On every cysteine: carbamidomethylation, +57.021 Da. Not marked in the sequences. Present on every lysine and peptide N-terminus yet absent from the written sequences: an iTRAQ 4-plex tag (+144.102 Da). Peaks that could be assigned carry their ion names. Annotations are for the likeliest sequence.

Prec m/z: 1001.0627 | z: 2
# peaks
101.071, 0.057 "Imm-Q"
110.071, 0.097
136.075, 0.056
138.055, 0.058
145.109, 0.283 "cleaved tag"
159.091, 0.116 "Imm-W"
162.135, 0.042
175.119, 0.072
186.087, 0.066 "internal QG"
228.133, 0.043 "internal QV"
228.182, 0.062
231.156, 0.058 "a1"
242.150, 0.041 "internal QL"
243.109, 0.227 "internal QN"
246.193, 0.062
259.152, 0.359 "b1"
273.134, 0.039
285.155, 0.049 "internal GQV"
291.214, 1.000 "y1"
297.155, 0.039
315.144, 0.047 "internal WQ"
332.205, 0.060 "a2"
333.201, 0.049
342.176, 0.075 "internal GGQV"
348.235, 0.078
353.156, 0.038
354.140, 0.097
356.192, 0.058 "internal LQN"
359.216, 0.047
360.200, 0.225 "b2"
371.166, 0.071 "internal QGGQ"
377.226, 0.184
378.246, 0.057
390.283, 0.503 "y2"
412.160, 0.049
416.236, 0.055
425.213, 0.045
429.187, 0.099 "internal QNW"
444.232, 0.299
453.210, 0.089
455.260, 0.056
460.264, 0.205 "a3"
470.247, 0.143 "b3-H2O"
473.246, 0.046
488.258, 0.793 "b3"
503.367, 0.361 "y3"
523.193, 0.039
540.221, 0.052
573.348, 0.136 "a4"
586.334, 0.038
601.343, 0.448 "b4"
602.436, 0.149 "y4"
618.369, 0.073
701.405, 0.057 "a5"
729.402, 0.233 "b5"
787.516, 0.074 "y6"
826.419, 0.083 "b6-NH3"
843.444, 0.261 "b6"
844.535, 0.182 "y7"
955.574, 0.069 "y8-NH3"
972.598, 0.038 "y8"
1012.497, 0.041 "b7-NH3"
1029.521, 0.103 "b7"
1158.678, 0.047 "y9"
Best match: NTQLQNWQGGQVLVK (prob. 99%)
Modified residues: only the fixed ones
Calculated monoisotopic mass: 2000.1047 Da
Precursor mass error: +3.1 ppm
Taxon: Mus musculus
Neutral mass: 2000.111 Da
Cleavage: one end was not made by the enzyme
Stretches of unproven order: G10-Q11

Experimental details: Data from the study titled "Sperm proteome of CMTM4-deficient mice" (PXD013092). Species of origin: Mus musculus. Sample details: material: sperm; itraq mix: Cmtm4 knockout and wild type. The peptides result from digestion with trypsin. What were the spectra measured on? Q Exactive.